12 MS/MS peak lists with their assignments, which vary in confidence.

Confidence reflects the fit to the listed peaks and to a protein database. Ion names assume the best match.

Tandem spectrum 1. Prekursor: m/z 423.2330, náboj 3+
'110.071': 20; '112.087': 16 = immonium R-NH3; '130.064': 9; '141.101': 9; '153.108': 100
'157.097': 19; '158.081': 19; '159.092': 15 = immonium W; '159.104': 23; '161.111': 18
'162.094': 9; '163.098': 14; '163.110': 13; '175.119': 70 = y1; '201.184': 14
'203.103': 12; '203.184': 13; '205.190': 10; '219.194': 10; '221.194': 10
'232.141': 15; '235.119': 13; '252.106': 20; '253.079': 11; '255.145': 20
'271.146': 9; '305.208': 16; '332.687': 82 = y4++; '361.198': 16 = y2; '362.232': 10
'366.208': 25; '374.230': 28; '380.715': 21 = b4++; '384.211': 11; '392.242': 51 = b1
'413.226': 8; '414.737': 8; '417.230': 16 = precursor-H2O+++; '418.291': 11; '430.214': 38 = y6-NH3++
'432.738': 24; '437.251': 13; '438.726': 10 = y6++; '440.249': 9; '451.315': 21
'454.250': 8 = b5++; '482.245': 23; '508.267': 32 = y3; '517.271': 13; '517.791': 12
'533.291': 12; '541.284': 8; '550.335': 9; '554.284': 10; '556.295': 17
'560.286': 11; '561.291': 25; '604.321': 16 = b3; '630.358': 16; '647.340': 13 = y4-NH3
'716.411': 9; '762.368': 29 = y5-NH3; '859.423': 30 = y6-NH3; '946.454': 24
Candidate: [iTRAQ8plex]-SPDRFWR (leaning)

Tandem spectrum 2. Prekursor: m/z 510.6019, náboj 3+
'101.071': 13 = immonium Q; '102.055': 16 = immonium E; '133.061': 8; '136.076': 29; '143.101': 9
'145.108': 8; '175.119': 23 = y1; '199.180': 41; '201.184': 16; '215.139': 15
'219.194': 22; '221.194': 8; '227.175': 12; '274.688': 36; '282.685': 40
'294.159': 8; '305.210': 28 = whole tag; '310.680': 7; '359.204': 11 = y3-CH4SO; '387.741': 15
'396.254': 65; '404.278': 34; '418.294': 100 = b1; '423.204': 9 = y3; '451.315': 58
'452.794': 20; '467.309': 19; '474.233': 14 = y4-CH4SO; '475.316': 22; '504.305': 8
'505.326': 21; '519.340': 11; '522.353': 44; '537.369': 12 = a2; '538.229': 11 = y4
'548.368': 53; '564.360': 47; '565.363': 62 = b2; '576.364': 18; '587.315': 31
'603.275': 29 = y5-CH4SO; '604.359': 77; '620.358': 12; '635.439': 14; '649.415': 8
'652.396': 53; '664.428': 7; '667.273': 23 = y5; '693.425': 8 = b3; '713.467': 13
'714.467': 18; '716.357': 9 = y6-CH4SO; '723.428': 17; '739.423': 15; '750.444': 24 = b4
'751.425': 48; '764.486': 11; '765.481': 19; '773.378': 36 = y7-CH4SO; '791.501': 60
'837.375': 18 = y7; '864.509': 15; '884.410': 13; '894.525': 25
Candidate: [iTRAQ8plex]-LFQGLEDTM[Oxidation]R (fairly confident)
Molecular formula: C59[13C]7H108N17[15N]O21S | Theoretical neutral mass: 1528.7862 Da | Mass error: -1.5 ppm | Backbone bonds with an ion: 8 of 9 | Protein's organism: Phaeodactylum tricornutum

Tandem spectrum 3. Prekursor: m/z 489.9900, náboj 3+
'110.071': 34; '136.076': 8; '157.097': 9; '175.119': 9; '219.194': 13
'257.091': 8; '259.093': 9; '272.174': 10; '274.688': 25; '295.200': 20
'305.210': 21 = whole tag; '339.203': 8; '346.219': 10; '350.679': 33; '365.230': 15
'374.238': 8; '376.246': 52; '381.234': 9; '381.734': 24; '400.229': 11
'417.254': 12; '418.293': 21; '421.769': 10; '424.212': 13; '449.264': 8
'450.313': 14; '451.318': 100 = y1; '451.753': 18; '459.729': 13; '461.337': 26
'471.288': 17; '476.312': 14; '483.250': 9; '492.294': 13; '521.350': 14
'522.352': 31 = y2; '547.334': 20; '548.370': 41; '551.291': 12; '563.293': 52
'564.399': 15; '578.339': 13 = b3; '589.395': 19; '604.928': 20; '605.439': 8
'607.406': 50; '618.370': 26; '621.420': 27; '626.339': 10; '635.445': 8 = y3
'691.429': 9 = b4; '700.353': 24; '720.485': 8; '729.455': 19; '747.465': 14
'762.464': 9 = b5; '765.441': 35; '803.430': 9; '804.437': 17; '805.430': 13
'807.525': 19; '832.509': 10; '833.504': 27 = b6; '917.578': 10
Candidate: [iTRAQ8plex]-TTAIAALAK[iTRAQ8plex] (leaning)

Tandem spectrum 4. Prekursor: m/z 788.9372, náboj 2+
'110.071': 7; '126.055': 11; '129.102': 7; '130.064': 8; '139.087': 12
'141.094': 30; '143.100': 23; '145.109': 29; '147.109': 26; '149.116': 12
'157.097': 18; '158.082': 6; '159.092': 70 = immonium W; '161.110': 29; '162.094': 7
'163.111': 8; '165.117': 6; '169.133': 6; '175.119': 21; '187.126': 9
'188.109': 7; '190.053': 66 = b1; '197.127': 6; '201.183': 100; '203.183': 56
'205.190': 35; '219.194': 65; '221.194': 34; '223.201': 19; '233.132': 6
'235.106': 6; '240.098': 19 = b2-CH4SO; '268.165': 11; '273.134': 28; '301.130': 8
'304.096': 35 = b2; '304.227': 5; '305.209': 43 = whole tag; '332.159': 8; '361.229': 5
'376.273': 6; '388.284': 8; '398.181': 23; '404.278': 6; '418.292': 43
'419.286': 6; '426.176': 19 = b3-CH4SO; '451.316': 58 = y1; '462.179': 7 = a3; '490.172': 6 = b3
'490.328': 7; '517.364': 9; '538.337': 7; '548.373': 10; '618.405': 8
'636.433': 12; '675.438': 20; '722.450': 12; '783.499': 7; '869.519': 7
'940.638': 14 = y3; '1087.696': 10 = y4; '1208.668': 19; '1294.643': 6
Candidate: [Acetyl]-M[Oxidation]NWFGK[iTRAQ8plex]K[iTRAQ8plex] (tentative)

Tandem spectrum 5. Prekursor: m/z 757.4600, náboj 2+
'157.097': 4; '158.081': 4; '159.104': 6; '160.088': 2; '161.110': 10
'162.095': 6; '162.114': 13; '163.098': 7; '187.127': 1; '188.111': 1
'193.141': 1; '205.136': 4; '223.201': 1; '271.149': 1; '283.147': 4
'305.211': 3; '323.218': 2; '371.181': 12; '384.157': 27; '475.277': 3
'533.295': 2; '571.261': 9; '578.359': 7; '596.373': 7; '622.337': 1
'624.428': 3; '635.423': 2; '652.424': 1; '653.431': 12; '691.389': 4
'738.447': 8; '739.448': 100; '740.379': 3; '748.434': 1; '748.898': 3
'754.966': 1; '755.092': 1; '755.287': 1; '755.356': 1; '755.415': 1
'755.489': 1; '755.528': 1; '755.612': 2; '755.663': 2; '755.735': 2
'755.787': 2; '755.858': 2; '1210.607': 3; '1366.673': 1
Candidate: unknown

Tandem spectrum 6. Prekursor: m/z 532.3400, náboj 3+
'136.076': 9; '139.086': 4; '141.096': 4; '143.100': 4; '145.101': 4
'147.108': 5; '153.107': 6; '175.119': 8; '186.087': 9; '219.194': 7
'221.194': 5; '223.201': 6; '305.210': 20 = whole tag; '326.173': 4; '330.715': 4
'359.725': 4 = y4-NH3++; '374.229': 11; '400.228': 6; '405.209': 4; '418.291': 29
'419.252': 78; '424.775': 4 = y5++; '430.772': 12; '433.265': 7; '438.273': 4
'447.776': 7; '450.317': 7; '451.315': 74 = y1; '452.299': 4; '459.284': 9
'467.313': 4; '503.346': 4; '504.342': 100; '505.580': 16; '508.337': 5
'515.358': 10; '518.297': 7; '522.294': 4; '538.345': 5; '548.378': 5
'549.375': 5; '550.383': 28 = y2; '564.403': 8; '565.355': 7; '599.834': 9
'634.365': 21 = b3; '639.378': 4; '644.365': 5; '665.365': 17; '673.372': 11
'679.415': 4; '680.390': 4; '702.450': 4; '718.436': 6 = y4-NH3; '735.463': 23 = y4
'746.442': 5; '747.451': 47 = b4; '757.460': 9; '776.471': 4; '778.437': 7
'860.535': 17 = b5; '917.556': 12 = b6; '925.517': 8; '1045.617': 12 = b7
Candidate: [iTRAQ8plex]-TLDLLGQVK[iTRAQ8plex] (fairly confident)
Molecular formula: C58[13C]14H127N17[15N]2O20 | Theoretical neutral mass: 1593.9915 Da | Mass error: +4.2 ppm | Backbone bonds with an ion: 6 of 8 | Protein's organism: Phaeodactylum tricornutum

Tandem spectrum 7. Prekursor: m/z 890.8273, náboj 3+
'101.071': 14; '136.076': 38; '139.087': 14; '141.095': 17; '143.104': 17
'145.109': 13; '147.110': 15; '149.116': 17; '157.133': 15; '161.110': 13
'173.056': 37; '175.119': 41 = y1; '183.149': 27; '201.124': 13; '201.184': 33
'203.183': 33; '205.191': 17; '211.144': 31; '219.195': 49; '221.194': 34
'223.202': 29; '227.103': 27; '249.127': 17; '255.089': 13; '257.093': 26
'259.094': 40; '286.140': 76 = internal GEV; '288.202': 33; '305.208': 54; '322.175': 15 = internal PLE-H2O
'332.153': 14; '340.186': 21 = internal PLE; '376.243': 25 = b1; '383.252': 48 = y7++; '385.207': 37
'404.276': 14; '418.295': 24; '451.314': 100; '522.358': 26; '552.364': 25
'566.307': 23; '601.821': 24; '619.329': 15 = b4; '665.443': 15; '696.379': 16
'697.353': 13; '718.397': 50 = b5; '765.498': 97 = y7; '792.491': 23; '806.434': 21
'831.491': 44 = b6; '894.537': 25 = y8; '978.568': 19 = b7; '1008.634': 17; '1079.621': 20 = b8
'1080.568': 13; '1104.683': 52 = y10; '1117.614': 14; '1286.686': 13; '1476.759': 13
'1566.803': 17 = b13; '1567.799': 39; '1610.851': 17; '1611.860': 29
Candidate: [iTRAQ8plex]-AGGEVIFTSDGLDPLEPPLALVR (fairly confident)
Molecular formula: C114[13C]7H196N29[15N]O37 | Theoretical neutral mass: 2669.4583 Da | Mass error: +0.7 ppm | Backbone bonds with an ion: 10 of 22 | Protein's organism: Phaeodactylum tricornutum

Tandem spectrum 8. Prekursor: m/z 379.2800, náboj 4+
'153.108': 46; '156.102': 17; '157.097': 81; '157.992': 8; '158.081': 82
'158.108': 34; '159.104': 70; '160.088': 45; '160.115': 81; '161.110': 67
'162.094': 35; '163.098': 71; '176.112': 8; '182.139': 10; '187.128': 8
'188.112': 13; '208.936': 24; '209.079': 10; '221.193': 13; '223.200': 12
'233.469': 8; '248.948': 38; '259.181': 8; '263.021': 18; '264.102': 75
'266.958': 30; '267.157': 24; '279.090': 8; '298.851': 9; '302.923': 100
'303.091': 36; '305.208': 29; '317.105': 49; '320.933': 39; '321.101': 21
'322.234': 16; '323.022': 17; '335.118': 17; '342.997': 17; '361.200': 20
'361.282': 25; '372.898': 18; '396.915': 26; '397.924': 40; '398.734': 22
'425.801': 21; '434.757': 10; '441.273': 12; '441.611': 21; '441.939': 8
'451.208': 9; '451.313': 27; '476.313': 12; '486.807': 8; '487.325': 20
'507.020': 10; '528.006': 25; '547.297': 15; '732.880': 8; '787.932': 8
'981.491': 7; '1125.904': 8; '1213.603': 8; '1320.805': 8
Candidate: unidentified

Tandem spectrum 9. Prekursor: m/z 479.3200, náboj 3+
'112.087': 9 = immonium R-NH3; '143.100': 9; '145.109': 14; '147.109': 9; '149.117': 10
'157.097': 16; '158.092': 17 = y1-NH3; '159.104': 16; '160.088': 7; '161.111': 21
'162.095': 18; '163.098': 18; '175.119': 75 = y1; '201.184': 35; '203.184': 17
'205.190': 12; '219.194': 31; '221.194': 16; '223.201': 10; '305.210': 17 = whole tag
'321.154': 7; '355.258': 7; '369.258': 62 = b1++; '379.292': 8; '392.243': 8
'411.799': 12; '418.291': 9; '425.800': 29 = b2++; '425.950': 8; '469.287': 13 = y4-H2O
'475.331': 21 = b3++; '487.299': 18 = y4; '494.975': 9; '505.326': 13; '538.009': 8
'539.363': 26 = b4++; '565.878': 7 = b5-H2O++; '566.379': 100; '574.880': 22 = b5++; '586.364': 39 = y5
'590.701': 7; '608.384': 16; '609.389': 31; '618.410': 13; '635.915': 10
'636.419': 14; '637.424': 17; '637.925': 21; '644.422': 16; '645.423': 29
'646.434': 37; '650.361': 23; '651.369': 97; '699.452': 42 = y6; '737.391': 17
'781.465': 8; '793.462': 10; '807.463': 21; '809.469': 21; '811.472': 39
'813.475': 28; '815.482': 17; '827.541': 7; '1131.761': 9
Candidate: [iTRAQ8plex]-K[iTRAQ8plex]IVQAIR (fairly confident)
Molecular formula: C51[13C]14H118N18[15N]2O15 | Theoretical neutral mass: 1434.9496 Da | Mass error: -7.9 ppm | Backbone bonds with an ion: 6 of 6 | Protein's organism: Phaeodactylum tricornutum

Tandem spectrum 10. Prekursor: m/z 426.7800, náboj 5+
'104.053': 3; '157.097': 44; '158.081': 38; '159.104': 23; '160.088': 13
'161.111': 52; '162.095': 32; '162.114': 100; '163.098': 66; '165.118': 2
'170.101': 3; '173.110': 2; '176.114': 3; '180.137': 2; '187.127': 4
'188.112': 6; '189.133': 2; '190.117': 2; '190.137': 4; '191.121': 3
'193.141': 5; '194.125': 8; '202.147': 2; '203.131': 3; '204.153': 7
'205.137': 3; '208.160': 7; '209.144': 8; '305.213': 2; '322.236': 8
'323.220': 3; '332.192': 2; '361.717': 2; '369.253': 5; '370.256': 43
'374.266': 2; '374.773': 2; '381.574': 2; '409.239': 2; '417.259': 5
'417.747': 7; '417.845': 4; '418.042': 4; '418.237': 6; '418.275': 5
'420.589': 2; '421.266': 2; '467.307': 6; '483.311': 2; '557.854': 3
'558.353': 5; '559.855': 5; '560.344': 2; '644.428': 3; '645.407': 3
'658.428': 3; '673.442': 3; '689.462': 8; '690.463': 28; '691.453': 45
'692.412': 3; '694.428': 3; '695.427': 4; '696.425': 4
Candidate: unassigned

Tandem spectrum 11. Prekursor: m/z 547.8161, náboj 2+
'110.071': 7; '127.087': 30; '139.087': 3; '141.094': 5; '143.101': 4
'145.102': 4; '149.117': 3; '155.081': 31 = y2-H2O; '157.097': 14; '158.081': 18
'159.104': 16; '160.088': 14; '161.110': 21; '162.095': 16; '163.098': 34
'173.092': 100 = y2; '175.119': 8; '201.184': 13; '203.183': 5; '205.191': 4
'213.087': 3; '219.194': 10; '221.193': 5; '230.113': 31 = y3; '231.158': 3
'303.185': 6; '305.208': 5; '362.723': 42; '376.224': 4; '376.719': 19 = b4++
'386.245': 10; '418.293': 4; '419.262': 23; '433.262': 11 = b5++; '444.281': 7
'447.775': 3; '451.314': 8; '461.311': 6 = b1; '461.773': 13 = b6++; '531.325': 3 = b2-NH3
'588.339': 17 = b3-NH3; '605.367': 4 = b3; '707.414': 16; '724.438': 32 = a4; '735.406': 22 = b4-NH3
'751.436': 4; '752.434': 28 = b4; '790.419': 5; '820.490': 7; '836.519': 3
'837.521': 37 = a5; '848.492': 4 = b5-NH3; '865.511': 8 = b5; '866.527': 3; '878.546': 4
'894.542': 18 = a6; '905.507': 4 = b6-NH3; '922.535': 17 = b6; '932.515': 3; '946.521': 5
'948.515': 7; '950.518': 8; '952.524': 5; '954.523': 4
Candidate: [iTRAQ8plex]-RSGFLGPG (tentative)

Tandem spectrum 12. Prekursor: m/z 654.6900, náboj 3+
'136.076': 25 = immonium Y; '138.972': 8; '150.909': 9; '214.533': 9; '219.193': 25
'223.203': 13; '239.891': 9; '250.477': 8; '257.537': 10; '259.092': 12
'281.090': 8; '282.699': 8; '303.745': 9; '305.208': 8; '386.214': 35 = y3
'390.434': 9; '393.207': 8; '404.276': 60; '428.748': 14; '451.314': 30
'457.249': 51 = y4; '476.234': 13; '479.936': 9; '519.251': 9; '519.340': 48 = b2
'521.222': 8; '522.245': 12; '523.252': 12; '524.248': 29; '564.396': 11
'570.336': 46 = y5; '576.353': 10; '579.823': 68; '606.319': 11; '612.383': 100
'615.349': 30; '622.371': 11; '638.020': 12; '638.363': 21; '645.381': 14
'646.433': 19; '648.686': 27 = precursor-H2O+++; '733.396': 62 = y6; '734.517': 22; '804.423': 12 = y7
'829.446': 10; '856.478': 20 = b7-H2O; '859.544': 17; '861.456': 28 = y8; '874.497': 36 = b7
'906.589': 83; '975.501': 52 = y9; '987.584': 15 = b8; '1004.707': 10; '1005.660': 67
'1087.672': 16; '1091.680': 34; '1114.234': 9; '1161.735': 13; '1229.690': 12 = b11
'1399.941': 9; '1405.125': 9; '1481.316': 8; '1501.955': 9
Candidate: [iTRAQ8plex]-TLPGGGSINGAYIAPNR (confident)
Molecular formula: C79[13C]7H140N25[15N]O26 | Theoretical neutral mass: 1961.0637 Da | Mass error: -7.9 ppm | Backbone bonds with an ion: 9 of 16 | Protein's organism: Phaeodactylum tricornutum

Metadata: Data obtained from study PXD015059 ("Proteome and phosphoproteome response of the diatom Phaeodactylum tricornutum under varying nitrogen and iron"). Sample species: Phaeodactylum tricornutum. The enzyme used for digestion was trypsin. The instrument used was LTQ Orbitrap Velos.